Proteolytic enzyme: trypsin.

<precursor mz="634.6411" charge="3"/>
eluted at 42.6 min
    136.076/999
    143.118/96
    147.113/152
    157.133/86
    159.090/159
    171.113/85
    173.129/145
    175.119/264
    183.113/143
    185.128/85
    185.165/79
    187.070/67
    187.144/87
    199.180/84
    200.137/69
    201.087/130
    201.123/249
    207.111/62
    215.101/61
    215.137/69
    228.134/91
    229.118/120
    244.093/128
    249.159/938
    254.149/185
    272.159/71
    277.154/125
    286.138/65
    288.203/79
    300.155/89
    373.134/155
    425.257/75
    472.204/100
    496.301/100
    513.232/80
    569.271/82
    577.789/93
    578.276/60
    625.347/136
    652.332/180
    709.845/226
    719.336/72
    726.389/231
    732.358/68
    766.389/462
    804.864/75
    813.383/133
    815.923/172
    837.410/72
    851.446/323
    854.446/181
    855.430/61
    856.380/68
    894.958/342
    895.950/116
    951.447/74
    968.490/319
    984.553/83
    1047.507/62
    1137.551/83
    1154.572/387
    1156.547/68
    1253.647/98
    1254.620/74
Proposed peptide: YIGDAEVWNQTEAHIR, 99%
Modified residues: none; Elemental formula: C84H124N24O27; Theoretical neutral mass: 1900.9068 Da; Error: -2.8 ppm; Intensity explained: 58%; Stretches of unproven order: Y1-I2, G3-E6
Ions assigned:
Y immonium 136.076
internal-IG-CO 143.118
W immonium 159.090
internal-IG 171.113
y1 175.119
internal-DA 187.070
internal-AE 201.087
internal-EV-CO 201.123
internal-EV 229.118
internal-GDA 244.093
a2 249.159
b2 277.154
internal-IGD 286.138
y2 288.203
internal-AEV 300.155
internal-GDAE 373.134
y3 425.257
y4 496.301
y9-NH3++ 569.271
y9++ 577.789
y5 625.347
y6 726.389
y14-NH3++ 804.864
y14++ 813.383
y7 854.446
y8 968.490
y9-NH3 1137.551
y9 1154.572
y10 1253.647